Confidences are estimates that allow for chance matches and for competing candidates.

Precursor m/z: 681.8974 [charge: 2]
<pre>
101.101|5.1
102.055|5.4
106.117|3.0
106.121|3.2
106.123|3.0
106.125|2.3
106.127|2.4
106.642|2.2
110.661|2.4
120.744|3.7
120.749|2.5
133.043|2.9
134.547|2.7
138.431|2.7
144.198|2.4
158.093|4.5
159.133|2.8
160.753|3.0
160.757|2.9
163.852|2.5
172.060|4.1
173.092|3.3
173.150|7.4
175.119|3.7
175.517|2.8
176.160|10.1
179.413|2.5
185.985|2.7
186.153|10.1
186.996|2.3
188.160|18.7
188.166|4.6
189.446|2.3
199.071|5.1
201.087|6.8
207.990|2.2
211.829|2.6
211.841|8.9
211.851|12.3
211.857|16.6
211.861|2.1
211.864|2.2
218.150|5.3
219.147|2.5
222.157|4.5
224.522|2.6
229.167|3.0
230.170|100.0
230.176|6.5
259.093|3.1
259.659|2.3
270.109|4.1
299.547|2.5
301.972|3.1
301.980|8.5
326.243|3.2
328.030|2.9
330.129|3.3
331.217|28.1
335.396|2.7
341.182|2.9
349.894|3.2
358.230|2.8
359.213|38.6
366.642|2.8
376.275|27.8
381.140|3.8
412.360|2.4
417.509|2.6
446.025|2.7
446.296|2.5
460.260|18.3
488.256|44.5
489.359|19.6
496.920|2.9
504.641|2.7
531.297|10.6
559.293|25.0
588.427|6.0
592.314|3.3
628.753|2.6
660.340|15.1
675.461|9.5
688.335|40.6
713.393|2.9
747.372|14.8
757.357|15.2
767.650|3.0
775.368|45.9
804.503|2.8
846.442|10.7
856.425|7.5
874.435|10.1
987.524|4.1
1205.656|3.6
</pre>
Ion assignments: {"y1 +K[TMT6plex]": 376.275, "y2 +I": 489.359, "y3 +V": 588.427, "y4 +S": 675.461, "y5 +E": 804.503, "b1 +[TMT6plex]-E": 359.213, "b2 +E": 488.256, "b3 +A": 559.293, "b4 +E": 688.335, "b5 +S": 775.368, "b6 +V": 874.435, "b7 +I": 987.524, "b5-H2O": 757.357, "b6-H2O": 856.425, "a1": 331.217, "a2": 460.260, "a3": 531.297, "a4": 660.340, "a5": 747.372, "a6": 846.442, "int(EA-CO)": 173.092, "int(EA)": 201.087, "int(EAE)": 330.129, "imm(E)": 102.055, "cleaved tag": 230.170}
Putative peptide: [TMT6plex]-EEAESVIK[TMT6plex]
Chance of being right: 99%
Modifications: a TMT 6/10/11-plex tag on the N-terminus and a TMT 6/10/11-plex tag on K8
Formula: C54[13C]8H105N11[15N]2O20
Calculated monoisotopic mass: 1361.7808 Da
Explained intensity: 64%
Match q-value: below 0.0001
Protein: Replication factor C subunit 1 (Gnf1, P35600)
Taxon: Drosophila melanogaster
Precursor neutral mass: 1361.780 Da

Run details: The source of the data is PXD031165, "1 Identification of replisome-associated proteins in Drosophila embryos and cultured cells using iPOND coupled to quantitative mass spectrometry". Sample species: Drosophila melanogaster. EdU pulse (about 10 min) or thymidine chase (30 min), formaldehyde fixation, click biotinylation, streptavidin capture; trypsin digestion, TMT10plex labelling, MudPIT LC-MS/MS on Exploris 480 (embryos) or Q Exactive HF (S2 cells), Proteome Discoverer search results. Peptides were generated by digestion with trypsin. These are HCD spectra.